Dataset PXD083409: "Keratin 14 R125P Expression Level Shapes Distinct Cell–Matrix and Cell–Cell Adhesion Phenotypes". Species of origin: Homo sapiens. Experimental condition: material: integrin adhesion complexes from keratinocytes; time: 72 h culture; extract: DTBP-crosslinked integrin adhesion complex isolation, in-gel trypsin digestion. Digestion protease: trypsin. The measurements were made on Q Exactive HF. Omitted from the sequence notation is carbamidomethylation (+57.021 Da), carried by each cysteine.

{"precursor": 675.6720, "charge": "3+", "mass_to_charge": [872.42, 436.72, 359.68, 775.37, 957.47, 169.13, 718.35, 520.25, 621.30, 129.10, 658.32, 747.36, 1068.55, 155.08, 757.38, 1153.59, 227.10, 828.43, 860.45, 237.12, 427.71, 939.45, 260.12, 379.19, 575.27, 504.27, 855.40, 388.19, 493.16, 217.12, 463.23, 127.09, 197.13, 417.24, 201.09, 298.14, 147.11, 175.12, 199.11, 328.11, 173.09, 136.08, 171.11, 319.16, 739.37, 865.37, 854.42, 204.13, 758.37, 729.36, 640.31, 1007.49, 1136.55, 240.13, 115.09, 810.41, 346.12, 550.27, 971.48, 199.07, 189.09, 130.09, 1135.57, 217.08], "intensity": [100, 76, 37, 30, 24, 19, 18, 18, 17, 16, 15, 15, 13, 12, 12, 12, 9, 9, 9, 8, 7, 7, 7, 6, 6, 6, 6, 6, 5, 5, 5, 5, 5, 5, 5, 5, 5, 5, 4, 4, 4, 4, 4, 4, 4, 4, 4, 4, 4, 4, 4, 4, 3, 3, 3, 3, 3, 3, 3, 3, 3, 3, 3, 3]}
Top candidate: EKGAASNVAEPVPGPTGGSSGR (99%)
Modified residues: none; Molecular formula: C83H137N27O32; Calculated mass: 2023.9923 Da; Share of listed intensity explained: 79%; Source protein: Fibroblast growth factor-binding protein 3 (FGFBP3, Q8TAT2); Position in protein: 29-50; Species: Homo sapiens; Order taken from the database: E1-N7, S19-G21
Peaks accounted for: 127.09 [int PG-CO], 155.08 [int PG], 169.13 [int PV-CO], 171.11 [int VA], 173.09 [int AE-CO], 175.12 [y1], 197.13 [int PV], 199.11 [int PT], 201.09 [int AE], 227.10 [int EP], 240.13 [b2-H2O], 298.14 [b3-NH3], 359.68 [y8^2], 379.19 [b8^2], 388.19 [y9^2], 427.71 [y10-H2O^2], 436.72 [y10^2], 463.23 [y5], 520.25 [y6], 621.30 [y7], 640.31 [b7-H2O], 658.32 [b7], 718.35 [y8], 739.37 [b8-H2O], 757.38 [b8], 775.37 [y9], 810.41 [b18^2], 828.43 [b9], 854.42 [y10-H2O], 855.40 [y10-NH3], 872.42 [y10], 939.45 [b10-H2O], 957.47 [b10], 971.48 [y11], 1068.55 [y12], 1135.57 [b12-H2O], 1136.55 [b12-NH3], 1153.59 [b12]